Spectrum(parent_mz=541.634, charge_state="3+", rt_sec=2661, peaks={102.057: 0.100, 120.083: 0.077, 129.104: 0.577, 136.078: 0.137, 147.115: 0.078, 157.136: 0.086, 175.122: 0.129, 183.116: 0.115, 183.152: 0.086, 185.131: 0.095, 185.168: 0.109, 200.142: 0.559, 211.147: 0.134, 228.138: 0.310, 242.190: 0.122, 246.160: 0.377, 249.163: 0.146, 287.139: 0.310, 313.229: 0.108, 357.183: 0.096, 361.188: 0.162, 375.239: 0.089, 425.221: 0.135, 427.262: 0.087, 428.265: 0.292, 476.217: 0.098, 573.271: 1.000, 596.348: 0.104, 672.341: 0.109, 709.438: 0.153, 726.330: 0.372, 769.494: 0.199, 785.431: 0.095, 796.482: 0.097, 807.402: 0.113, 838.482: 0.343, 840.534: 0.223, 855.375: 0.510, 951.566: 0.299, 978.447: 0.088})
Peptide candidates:
#1 KPIEQLEIVPDDAR: 90%
Bonds covered: 9 of 13 | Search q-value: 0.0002 | Protein: Gluconeogenesis factor (mgfK, A0A291KGG2) | Taxon: Brochothrix thermosphacta
Peak assignments:
- immonium E, 102.057
- y1, 175.122
- y2, 246.160
- y5²⁺, 287.139
- y3, 361.188
- y4, 476.217
- y5, 573.271
- b5, 596.348
- y6, 672.341
- b6, 709.438
- y7, 785.431
- b7, 838.482
- b8, 951.566
Likely interfering peptide: NLEWDSYR [z=2] - b2 228.138, b3 357.183, y3 425.221, y5 726.330, y6 855.375

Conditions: Proteolytic enzyme: trypsin. Acquisition: HCD on Q Exactive HF-X.